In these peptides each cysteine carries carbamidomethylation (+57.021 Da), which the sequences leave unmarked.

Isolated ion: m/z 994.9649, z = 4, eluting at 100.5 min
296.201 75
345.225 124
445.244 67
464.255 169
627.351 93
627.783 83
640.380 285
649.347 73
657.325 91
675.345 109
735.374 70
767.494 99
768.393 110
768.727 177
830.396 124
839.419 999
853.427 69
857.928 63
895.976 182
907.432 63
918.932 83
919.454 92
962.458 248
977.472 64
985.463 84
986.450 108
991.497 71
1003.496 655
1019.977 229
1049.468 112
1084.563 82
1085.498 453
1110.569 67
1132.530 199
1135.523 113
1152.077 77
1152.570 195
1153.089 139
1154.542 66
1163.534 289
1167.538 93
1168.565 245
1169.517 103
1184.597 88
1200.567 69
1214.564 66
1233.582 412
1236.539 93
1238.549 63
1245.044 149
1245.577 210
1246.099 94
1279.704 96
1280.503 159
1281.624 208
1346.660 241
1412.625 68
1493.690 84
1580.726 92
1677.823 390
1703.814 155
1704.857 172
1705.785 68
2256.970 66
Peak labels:
- 345.225: y3
- 830.396: y22^3
- 918.932: y16^2
- 962.458: y17^2
- 1019.977: y18^2
- 1085.498: y19^2
- 1154.542: y21-H2O^2
- 1163.534: y21^2
- 1236.539: b13-H2O
- 1412.625: y25^2
ID: LSGNMFSTGSGNTYAYGVMDSGYRPNLSPEEAYDLGR, probability 60%
Precursor neutral mass: 3975.830 Da

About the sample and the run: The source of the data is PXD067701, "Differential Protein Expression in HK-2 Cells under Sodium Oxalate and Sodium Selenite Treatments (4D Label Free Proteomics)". The sample derives from Homo sapiens. Recorded for this sample: strain: HK-2; material: cells; treatment: sodium oxalate. Digested with trypsin. The peptide ions were fragmented by HCD; the mass spectrometer was Q Exactive.